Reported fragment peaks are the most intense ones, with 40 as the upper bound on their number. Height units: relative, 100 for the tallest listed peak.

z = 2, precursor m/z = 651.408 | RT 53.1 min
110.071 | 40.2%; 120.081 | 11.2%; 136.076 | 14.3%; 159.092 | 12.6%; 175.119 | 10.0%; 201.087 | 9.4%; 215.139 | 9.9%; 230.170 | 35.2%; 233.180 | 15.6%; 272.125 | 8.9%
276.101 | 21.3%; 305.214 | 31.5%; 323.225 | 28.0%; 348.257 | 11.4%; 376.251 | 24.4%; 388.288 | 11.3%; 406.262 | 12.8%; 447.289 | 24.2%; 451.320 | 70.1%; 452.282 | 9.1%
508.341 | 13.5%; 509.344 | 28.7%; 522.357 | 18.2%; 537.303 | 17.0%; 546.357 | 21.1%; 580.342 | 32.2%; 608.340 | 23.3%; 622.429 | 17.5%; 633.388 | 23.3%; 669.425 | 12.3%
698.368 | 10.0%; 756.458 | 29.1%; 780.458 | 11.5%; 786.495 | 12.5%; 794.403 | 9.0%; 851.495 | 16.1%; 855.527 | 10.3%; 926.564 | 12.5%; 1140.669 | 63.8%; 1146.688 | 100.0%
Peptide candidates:
1) (+304.21)-AAVSFAK(+304.21), 99%
PTMs: a TMTpro tag on the N-terminus and a TMTpro tag on K7; Intensity explained: 37%; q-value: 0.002; Cleavage: one end was not made by the enzyme
Assigned peaks:
110.071 | 40.2% <?>; 120.081 | 11.2% <immonium F>; 136.076 | 14.3% <?>; 159.092 | 12.6% <?>; 175.119 | 10.0% <?>; 201.087 | 9.4% <?>; 215.139 | 9.9% <?>; 230.170 | 35.2% <?>; 233.180 | 15.6% <?>; 272.125 | 8.9% <?>
276.101 | 21.3% <?>; 305.214 | 31.5% <tag ion>; 323.225 | 28.0% <?>; 348.257 | 11.4% <a1>; 376.251 | 24.4% <b1>; 388.288 | 11.3% <?>; 406.262 | 12.8% <?>; 447.289 | 24.2% <b2>; 451.320 | 70.1% <y1>; 452.282 | 9.1% <?>
508.341 | 13.5% <?>; 509.344 | 28.7% <?>; 522.357 | 18.2% <y2>; 537.303 | 17.0% <?>; 546.357 | 21.1% <b3>; 580.342 | 32.2% <?>; 608.340 | 23.3% <?>; 622.429 | 17.5% <?>; 633.388 | 23.3% <b4>; 669.425 | 12.3% <y3>
698.368 | 10.0% <?>; 756.458 | 29.1% <y4>; 780.458 | 11.5% <b5>; 786.495 | 12.5% <?>; 794.403 | 9.0% <?>; 851.495 | 16.1% <b6>; 855.527 | 10.3% <y5>; 926.564 | 12.5% <y6>; 1140.669 | 63.8% <?>; 1146.688 | 100.0% <?>

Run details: Sample from Rattus norvegicus. Conditions of this sample: material: hippocampus; time: young adult (8 weeks old at start); tmt mix: ethanol gavage and water gavage rats; fraction: 15. Digestion: trypsin. Instrument: Q Exactive HF.